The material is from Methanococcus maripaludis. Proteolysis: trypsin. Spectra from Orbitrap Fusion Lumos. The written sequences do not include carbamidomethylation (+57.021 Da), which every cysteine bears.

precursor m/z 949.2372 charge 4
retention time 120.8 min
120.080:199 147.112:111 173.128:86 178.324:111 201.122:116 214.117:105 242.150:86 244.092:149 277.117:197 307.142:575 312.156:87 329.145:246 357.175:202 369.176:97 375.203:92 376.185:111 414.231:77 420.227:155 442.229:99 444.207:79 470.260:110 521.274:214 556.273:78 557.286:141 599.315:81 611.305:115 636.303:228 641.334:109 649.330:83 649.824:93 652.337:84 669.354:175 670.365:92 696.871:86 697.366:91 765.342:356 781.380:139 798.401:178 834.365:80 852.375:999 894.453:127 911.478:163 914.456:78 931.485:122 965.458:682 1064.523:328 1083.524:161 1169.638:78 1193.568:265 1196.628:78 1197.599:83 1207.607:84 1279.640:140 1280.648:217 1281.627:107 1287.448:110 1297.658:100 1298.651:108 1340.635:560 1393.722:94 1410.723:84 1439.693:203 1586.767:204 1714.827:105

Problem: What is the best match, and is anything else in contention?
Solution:
  VNDINLEIGDLTLISLDQLQFVFEVISEDTICK | almost certain

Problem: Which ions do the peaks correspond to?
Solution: 120.080 [Imm-F]; 147.112 [y1]; 173.128 [int. IS-CO]; 201.122 [int. IS]; 214.117 [b2]; 242.150 [int. QL]; 244.092 [int. DQ]; 277.117 [int. FE]; 307.142 [y2]; 329.145 [b3]; 357.175 [int. NLE]; 375.203 [int. QFV]; 376.185 [int. VFE]; 414.231 [a4]; 420.227 [y3]; 442.229 [b4]; 444.207 [int. SLDQ]; 470.260 [int. INLE]; 521.274 [y4]; 556.273 [b5]; 636.303 [y5]; 652.337 [b6-NH3]; 669.354 [b6]; 765.342 [y6]; 781.380 [b7-NH3]; 798.401 [b7]; 834.365 [y7-H2O]; 852.375 [y7]; 894.453 [b8-NH3]; 911.478 [b8]; 914.456 [y15^2]; 965.458 [y8]; 1064.523 [y9]; 1083.524 [b10]; 1193.568 [y10]; 1196.628 [b11]; 1279.640 [b12-H2O]; 1280.648 [b12-NH3]; 1297.658 [b12]; 1298.651 [b12 M+1]; 1340.635 [y11]; 1393.722 [b13-NH3]; 1410.723 [b13]; 1439.693 [y12]; 1586.767 [y13]; 1714.827 [y14]

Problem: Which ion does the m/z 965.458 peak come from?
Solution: The ion observed at m/z 965.458 is y8. It represents the last 8 residues (ISEDTICK), charge 1+.

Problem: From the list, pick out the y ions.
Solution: y1, y2, y3, y4, y5, y6, y7, y8, y9, y10, y11, y12, y13, y14 and y15.

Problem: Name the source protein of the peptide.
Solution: Hydrogenase maturation factor HypA (hypA, Q6M0H0), residues 31 to 63.